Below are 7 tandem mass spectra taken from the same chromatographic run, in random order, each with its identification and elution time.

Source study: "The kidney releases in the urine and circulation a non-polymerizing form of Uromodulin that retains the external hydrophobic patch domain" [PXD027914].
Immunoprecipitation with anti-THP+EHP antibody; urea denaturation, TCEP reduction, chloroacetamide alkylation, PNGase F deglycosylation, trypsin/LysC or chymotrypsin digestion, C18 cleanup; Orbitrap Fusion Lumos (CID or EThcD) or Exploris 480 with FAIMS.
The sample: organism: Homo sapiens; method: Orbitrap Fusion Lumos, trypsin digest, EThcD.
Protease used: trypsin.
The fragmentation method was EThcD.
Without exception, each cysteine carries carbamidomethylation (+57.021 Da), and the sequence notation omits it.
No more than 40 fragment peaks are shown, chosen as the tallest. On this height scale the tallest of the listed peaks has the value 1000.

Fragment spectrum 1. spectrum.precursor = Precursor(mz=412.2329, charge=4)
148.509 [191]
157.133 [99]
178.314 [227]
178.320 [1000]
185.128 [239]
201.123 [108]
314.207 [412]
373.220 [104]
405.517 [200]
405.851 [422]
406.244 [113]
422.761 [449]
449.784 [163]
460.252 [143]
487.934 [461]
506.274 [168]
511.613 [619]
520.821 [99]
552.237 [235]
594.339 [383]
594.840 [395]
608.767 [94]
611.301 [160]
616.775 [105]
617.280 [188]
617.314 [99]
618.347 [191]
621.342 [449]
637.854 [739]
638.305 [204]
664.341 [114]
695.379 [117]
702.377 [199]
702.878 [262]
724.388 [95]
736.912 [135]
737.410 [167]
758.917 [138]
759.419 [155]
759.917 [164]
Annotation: 487.934 y13^3 | 511.613 y14^3 | 373.220 z3 | 460.252 z4 | 621.342 z11^2 | 185.128 b2 | 406.244 c4 | 422.761 c8^2 | 520.821 c10^2 | 594.339 c11^2 | 637.854 c12^2 | 702.377 c13^2 | 758.917 c14^2 | 157.133 a2 | 594.840 c11^2 M+1 | 702.878 c13^2 M+1 | 759.419 c14^2 M+1 | 759.917 c14^2 M+2
Leading candidate: IAGFRPGKVPM(ox)SEIK [99%]
Elution time: 39.2 minutes

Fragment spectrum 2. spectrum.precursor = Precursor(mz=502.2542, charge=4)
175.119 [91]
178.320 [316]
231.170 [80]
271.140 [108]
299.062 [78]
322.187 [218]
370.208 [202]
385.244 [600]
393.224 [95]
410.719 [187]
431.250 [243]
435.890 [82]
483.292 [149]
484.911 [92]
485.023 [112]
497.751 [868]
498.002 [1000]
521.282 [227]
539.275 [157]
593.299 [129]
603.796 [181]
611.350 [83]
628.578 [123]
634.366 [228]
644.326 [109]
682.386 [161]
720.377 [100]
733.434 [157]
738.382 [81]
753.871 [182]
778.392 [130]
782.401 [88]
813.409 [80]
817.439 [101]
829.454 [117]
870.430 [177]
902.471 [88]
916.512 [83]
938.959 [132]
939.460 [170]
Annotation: 539.275 y10^2 | 603.796 y11^2 | 435.890 y12^3 | 738.382 y14^2 | 593.299 y17^3 | 817.439 c8 | 720.377 c14^2 | 813.409 c16^2 | 870.430 c17^2 | 938.959 c18^2 | 644.326 y12-H2O^2 | 782.401 b8-H2O | 497.751 prec-H2O^4 | 498.002 prec-NH3^4 | 939.460 c18^2 M+1
Leading candidate: EVSQSGLVEIAAHTDANHK [99%]
Probably co-isolated: AAQVLQAFR (2+, m/z 502.29): 175.119 y1 | 271.140 b3 | 322.187 y2 | 370.208 b4 | 393.224 y3 | 483.292 b5 | 521.282 y4 | 611.350 b6 | 634.366 y5 | 682.386 b7 | 733.434 y6 | 829.454 b8
Elution time: 50.5 minutes

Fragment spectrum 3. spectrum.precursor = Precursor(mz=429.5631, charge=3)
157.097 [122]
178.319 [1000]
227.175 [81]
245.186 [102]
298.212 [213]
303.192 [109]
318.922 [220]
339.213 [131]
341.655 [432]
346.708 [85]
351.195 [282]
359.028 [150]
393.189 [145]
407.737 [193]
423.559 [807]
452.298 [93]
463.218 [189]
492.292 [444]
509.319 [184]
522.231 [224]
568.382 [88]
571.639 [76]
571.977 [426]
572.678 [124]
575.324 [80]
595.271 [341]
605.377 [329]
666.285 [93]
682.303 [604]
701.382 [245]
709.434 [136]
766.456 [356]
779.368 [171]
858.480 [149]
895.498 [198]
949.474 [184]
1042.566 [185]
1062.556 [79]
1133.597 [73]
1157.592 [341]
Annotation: 595.271 y5 | 682.303 y6 | 341.655 y6^2 | 393.189 z3 | 522.231 z4 | 666.285 z6 | 779.368 z7 | 949.474 z9 | 1062.556 z10 | 1133.597 z11 | 492.292 b5 | 605.377 b6 | 303.192 b6^2 | 346.708 b7^2 | 339.213 c3 | 452.298 c4 | 509.319 c5 | 709.434 c7 | 766.456 c8 | 895.498 c9 | 1042.566 c10 | 1157.592 c11 | 423.559 prec-H2O^3 | 227.175 internal LL | 298.212 internal ALL
Leading candidate: HALLGLSGEFDK [99%]
Elution time: 64.2 minutes

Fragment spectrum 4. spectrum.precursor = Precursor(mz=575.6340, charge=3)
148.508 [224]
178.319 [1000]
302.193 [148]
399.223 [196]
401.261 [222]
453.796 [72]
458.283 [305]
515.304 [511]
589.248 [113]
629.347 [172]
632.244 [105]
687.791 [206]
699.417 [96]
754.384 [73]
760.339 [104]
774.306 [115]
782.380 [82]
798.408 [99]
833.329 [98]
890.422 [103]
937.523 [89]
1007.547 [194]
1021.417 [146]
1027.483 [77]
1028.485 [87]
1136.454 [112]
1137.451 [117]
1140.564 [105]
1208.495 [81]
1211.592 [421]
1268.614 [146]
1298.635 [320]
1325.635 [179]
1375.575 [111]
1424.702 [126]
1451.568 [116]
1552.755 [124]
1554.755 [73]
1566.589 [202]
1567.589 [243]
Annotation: 699.417 z7 | 937.523 z9 | 1211.592 z11 | 1268.614 z12 | 1325.635 z13 | 1424.702 z14 | 1552.755 z15 | 302.193 c2 | 401.261 c3 | 458.283 c4 | 515.304 c5 | 629.347 c6 | 890.422 c8 | 1027.483 c9 | 1140.564 c10 | 1298.635 c12 | 798.408 c15^2 | 399.223 internal TIPS | 1028.485 c9 M+1
Leading candidate: RQVGGNCTHLGTIPSK [99%]
Elution time: 17.8 minutes

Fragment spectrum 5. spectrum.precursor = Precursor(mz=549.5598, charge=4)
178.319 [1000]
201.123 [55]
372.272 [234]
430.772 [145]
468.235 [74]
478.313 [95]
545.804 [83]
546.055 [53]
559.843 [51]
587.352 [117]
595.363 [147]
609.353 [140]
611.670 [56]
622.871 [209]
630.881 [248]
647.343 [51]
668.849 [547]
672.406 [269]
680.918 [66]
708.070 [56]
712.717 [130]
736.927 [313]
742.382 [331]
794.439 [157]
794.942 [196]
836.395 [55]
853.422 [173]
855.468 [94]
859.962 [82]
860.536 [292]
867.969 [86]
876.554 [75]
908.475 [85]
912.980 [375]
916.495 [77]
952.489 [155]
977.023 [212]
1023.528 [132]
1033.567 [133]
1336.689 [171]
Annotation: 876.554 y7 | 559.843 y9^2 | 595.363 y10^2 | 630.881 y11^2 | 867.969 y15^2 | 916.495 y16^2 | 372.272 z3 | 860.536 z7 | 430.772 z7^2 | 587.352 z10^2 | 622.871 z11^2 | 672.406 z12^2 | 736.927 z13^2 | 794.439 z14^2 | 859.962 z15^2 | 836.395 b7 | 468.235 b8^2 | 478.313 c4 | 609.353 c5 | 853.422 c7 | 952.489 c8 | 1023.528 c9 | 1336.689 c12 | 668.849 c12^2 | 742.382 c13^2 | 855.468 c15^2 | 912.980 c16^2 | 977.023 c17^2 | 1033.567 c18^2 | 794.942 z14^2 M+1
Leading candidate: LLHPMDEVAAIEFLIDKLK [99%]
Elution time: 165.2 minutes

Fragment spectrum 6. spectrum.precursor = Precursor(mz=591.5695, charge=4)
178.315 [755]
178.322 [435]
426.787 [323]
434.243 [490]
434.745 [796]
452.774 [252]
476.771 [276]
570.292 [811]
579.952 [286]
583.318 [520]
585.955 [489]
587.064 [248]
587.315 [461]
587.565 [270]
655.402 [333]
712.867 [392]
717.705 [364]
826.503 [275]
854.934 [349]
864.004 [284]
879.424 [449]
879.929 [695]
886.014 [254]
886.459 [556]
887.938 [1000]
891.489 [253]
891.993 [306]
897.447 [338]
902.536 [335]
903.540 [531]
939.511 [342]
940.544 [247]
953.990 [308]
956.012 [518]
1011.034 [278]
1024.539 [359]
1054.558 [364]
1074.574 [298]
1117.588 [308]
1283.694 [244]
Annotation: 854.934 y16^2 | 570.292 y16^3 | 717.705 y20^3 | 476.771 z8^2 | 712.867 z13^2 | 897.447 z17^2 | 953.990 z18^2 | 655.402 b6 | 826.503 c8 | 940.544 c9 | 1283.694 c13 | 891.489 c17^2 | 956.012 c18^2 | 1024.539 c19^2 | 1117.588 c21^2 | 587.064 prec-H2O^4 | 587.315 prec-NH3^4 | 587.565 prec-NH3^4 M+1 | 891.993 c17^2 M+1
Leading candidate: IVDLLTPGNANASEQLKEHVSK [99%]
Elution time: 73.6 minutes

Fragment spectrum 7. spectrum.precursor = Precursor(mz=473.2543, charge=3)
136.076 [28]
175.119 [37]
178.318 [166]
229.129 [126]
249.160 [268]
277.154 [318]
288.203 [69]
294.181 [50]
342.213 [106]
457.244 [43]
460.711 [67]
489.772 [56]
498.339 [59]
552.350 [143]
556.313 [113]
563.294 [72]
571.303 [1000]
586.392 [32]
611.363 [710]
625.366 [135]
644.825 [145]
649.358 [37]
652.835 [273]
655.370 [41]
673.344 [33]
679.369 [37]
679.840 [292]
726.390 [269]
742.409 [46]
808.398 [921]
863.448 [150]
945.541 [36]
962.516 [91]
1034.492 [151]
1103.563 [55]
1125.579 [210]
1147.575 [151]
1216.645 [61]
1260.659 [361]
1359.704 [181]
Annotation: 175.119 y1 | 288.203 y2 | 498.339 y4 | 742.409 y6 | 489.772 y8^2 | 571.303 y9^2 | 652.835 y10^2 | 611.363 z5 | 726.390 z6 | 863.448 z7 | 962.516 z8 | 1125.579 z9 | 563.294 z9^2 | 644.825 z10^2 | 277.154 b2 | 460.711 b7^2 | 294.181 c2 | 457.244 c3 | 556.313 c4 | 808.398 c6 | 1034.492 c8 | 1147.575 c9 | 1260.659 c10 | 249.160 a2 | 136.076 Imm-Y
Leading candidate: LYYVHDEPLLR [99%]
Elution time: 65.5 minutes